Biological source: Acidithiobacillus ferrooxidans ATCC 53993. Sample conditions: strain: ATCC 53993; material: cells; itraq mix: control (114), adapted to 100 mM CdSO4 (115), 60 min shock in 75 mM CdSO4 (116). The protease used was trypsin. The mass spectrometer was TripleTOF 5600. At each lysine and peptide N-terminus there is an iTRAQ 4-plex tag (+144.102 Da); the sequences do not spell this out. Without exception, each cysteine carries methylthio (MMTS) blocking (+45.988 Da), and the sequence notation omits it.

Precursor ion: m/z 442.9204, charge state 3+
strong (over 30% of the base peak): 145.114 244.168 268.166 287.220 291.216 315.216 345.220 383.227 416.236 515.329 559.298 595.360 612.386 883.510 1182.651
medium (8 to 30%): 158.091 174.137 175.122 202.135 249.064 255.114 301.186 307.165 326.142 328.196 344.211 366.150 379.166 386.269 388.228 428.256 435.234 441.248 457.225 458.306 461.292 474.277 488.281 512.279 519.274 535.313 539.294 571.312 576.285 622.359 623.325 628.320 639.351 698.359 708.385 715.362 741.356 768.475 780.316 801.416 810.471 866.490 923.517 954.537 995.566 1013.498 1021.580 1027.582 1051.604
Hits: {"GIEDRPGLLGR": "99%"}
Molecular formula: C54[13C]3H99N18[15N]O17
Calculated mass: 1325.7537 Da
Precursor mass error: -10.8 ppm
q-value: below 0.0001
Protein match: Long-chain fatty acid--CoA ligase (DN052_07100, A0A2W1K7E8)
Order taken from the database: G1-I2, L9-G10
Peak annotations: 158.091 is y1-NH3, 174.137 is a1, 175.122 is y1, 268.166 is PGL internal, 287.220 is a2, 315.216 is b2, 328.196 is y3-NH3, 345.220 is y3, 435.234 is b7++, 458.306 is y4, 515.329 is y5, 595.360 is y6-NH3, 612.386 is y6, 698.359 is b5-NH3, 768.475 is y7, 866.490 is y8-NH3, 883.510 is y8